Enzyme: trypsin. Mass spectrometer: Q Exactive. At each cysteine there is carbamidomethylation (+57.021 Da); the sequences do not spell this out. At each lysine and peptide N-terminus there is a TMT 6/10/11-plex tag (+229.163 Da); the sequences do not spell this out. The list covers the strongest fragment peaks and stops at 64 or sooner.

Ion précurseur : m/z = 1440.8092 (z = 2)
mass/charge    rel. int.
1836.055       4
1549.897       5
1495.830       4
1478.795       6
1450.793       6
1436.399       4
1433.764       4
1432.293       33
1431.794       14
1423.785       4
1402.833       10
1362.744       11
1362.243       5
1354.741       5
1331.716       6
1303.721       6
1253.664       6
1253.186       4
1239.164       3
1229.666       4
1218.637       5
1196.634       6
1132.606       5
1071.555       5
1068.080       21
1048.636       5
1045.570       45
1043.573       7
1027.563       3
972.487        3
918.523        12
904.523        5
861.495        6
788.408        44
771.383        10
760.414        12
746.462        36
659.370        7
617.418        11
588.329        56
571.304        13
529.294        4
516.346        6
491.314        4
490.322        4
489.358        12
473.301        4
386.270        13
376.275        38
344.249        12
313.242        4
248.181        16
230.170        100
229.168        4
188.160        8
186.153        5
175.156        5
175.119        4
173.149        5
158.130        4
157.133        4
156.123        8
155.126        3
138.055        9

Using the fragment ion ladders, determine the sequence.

A neutral mass of 2879.604 Da follows from the precursor at m/z 1440.8092 with charge 2+.

The y series is read from the C-terminus and starts from water plus a proton (19.018):
y1 376.275: +357.257 = K(+229.16)
y2 489.358: +113.083 = L/I
y3 617.418: +128.060 = Q
y4 746.462: +129.044 = E
y5 861.495: +115.033 = D
y7 1045.570: +184.075 = possibly P + S (order not shown)
y8 1402.833: +357.263 = K(+229.16)
y9 1549.897: +147.064 = F
MH+ exceeds the last y ion by 1330.71, corresponding to an open gap

Take a proton (1.007) as the start and read the b series from the N-terminus:
b1 386.270: +385.263 = R with the terminal +229.16
b2 473.301: +87.031 = S
b3 588.329: +115.028 = D
b4 659.370: +71.041 = A
b5 788.408: +129.038 = E
b7 972.487: +184.079 = possibly P + S (order not shown)
b8 1071.555: +99.068 = V
b9 1218.637: +147.082 = F
b10 1331.716: +113.079 = L/I
b11 1478.795: +147.079 = F
b12 1836.055: +357.260 = K(+229.16)

These singly charged ions give only part of the sequence: RSDAE(184.079 Da)VFLFK(184.075 Da)DEQLK. Read L as L or I.

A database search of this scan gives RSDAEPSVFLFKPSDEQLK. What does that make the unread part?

184.079 = PS (calculated 184.085)
184.075 = PS (calculated 184.085)
Whole peptide: calculated 2879.600 Da, measured 2879.604.

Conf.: near certain
Labelled peaks: 376.275 -> y(1), 489.358 -> y(2), 617.418 -> y(3), 746.462 -> y(4), 861.495 -> y(5), 1045.570 -> y(7), 1402.833 -> y(8), 1549.897 -> y(9), 386.270 -> b(1), 473.301 -> b(2), 588.329 -> b(3), 659.370 -> b(4), 788.408 -> b(5), 972.487 -> b(7), 1071.555 -> b(8), 1218.637 -> b(9), 1331.716 -> b(10), 1478.795 -> b(11), 1836.055 -> b(12), 918.523 -> b(12)(2+), 1068.080 -> b(15)(2+), 1132.606 -> b(16)(2+), 1196.634 -> b(17)(2+), 1253.186 -> b(18)(2+), 1027.563 -> y(7)-H2O, 1239.164 -> y(18)-H2O(2+), 571.304 -> b(3)-NH3, 771.383 -> b(5)-NH3, 760.414 -> a(5), 1043.573 -> a(8), 1303.721 -> a(10), 1450.793 -> a(11), 1431.794 -> prec-H2O(2+), 1432.293 -> prec-NH3(2+), 230.170 -> cleaved tag